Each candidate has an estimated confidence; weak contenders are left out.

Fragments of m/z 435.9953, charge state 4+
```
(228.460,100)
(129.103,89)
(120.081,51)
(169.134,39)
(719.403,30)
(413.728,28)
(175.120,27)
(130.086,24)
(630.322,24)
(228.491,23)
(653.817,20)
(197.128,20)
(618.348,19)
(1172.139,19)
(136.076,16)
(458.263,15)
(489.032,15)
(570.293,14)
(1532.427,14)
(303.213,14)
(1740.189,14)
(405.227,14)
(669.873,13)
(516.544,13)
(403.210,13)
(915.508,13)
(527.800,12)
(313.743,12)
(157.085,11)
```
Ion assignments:
175.120  y(1)+ +R
303.213  y(2)+ +K
618.348  y(5)+ +SEV
719.403  y(6)+ +T
915.508  y(8)+ +PV
458.263  y(8)++
630.322  b(5)+
413.728  b(7)++ +PV
Putative peptide: RDETKPVPVTSEVKR (prob. 0.90)
Modified residues: none | Calculated monoisotopic mass: 1739.9530 Da | Intensity explained: 24% | Observed mass: 1739.952 Da | Residues whose order the peaks leave open: R1-K5, P6-V7, P8-V9, S11-V13

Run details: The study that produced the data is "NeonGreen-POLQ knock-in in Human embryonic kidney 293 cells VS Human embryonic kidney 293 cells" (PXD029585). Source organism: Homo sapiens. Sample details: strain: HEK-293T; material: nuclear extract; extract: mNeonGreen-Trap immunoprecipitation. enzyme=trypsin. Instrument: Orbitrap Exploris 480; fragmentation: HCD.